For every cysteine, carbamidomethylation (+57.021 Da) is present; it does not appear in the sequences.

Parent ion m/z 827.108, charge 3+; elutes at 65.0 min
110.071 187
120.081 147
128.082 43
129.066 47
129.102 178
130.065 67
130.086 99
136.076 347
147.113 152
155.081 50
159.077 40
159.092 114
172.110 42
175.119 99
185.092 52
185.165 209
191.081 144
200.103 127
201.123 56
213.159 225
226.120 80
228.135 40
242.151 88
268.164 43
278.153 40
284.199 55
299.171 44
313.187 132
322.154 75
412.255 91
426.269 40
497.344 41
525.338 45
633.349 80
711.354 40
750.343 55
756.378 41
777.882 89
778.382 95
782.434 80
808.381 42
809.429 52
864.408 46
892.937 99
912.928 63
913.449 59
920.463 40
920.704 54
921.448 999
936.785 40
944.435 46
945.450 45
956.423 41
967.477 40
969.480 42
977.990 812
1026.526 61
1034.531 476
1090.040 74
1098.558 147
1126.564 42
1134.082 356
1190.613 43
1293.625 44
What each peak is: 175.119 y1 | 633.349 y10^2+ | 777.882 y12^2+ | 892.937 y14^2+ | 921.448 y15^2+ | 977.990 y16^2+ | 1034.531 y17^2+ | 1098.558 y18^2+ | 1134.082 y19^2+ | 1190.613 y20^2+ | 213.159 b2 | 284.199 b3 | 412.255 b4 | 525.338 b5 | 912.928 y15-NH3^2+ | 969.480 y16-NH3^2+ | 1090.040 y18-NH3^2+ | 185.165 a2 | 497.344 a5 | 172.110 internal AQ-CO | 200.103 internal AQ | 226.120 internal PQ | 228.135 internal QV | 242.151 internal QL | 313.187 internal LAQ | 426.269 internal LAQL | 110.071 imm. H | 136.076 imm. Y | 778.382 y12^2+ isotope
Ranked matches:
1. VLAQLLGMVCEVRPQVHPNYR	confident, 99%
Modified residues: only the fixed ones
Molecular formula: C109H179N33O29S2
Monoisotopic mass: 2478.2988 Da
Share of listed intensity explained: 70%
Bond coverage: 10 of 20
Taxon: Mus musculus
Measured neutral mass: 2478.302 Da

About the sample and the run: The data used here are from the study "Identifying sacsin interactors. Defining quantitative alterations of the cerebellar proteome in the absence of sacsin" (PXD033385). Species listed for the study: Homo sapiens and Mus musculus. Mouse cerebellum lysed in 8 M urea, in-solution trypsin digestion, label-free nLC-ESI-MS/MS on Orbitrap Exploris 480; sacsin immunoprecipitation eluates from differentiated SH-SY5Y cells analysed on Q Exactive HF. Protein digestion was performed with trypsin. Spectra were acquired by HCD fragmentation.